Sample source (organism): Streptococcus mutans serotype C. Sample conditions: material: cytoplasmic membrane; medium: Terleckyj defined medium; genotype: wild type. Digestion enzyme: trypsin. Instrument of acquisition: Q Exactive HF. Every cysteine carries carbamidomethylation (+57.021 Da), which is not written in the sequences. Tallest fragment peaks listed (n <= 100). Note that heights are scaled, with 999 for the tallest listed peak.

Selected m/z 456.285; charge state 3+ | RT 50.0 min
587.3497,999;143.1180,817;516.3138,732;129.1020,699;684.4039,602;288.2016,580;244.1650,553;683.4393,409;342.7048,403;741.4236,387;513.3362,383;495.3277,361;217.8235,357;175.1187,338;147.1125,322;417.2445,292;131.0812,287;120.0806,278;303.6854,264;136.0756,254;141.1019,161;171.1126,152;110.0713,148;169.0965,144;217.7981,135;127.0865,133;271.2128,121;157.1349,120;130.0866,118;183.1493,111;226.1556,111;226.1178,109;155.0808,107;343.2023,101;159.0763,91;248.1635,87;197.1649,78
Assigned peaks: {"y1 +R": 175.1187, "y2 +I": 288.2016, "y3 +E": 417.2445, "y4 +V": 516.3138, "y5 +A": 587.3497, "y6 +P": 684.4039, "y6++": 342.7048, "y7 +G": 741.4236, "b5": 513.3362, "b7 +LG": 683.4393, "b5-H2O": 495.3277, "internal-GP-CO": 127.0865, "internal-PA-CO": 141.1019, "internal-VA-CO": 143.1180, "internal-GP": 155.0808, "internal-PA": 169.0965, "internal-VA": 171.1126, "internal-GPA": 226.1178}
ID: KIVATLGPAVEIR
Match confidence: very high
Mods: none
Elemental formula: C62H111N17O17
Calculated mass: 1365.8344 Da
Bond coverage: 8 of 12
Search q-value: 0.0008
From protein: Pyruvate kinase (pyk, A0AAX1K3G1)
Species: Streptococcus mutans
Order not shown by the fragments: K1-T5